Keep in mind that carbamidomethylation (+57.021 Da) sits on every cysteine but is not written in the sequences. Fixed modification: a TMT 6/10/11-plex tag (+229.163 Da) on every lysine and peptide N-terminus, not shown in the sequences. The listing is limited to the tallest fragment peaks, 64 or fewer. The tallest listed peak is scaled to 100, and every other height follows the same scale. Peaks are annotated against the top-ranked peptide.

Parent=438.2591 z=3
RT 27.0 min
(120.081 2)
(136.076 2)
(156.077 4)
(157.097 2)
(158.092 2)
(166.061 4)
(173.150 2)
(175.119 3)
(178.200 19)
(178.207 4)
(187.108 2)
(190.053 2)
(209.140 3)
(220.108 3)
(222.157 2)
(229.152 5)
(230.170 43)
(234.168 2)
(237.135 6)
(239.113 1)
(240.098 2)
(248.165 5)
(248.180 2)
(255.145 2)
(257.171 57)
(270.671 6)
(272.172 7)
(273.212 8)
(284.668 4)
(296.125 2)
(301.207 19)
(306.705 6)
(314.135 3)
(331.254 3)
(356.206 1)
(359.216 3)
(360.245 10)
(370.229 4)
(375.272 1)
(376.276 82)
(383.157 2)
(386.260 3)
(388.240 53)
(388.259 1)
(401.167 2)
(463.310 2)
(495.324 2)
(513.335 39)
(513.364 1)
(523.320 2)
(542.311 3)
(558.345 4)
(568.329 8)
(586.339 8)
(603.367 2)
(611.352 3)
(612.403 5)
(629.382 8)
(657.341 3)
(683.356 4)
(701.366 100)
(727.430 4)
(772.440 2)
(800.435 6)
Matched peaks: {"y1 +K": 376.276, "y2 +H": 513.335, "y2(2+)": 257.171, "y3 +V": 612.403, "y3(2+)": 306.705, "y4 +D": 727.430, "b1 +A": 301.207, "b2 +S": 388.240, "b4 +PT": 586.339, "b5 +D": 701.366, "b6 +V": 800.435, "y2-H2O": 495.324, "b2-H2O": 370.229, "b4-H2O": 568.329, "b5-H2O": 683.356, "a1": 273.212, "a2": 360.245, "a4": 558.345, "a6": 772.440, "VH-CO internal": 209.140, "VH internal": 237.135, "PTD-H2O internal": 296.125, "PTD internal": 314.135, "SPTD internal": 401.167, "intact tag": 230.170}
Hits:
#1 ASPTDVHK	firm, 99%
Formula: C52[13C]8H99N13[15N]2O17
Monoisotopic mass: 1311.7552 Da
Error: +0.2 ppm
Backbone bonds with an ion: 6 of 7
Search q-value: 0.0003
Protein's organism: Mus musculus
Observed mass: 1311.755 Da

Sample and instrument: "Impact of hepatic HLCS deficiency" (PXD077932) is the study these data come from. Sample: Mus musculus. Conditions of this sample: run type: fraction series; material: liver; genotype: Hlcs floxed; time: 24 h fasted; tmt mix: eGFP-injected control and iCre-injected Hlcs liver knockout; fraction: 14. Digestion: trypsin. Mass spectrometer: Orbitrap Fusion Lumos. Fragmentation method: HCD.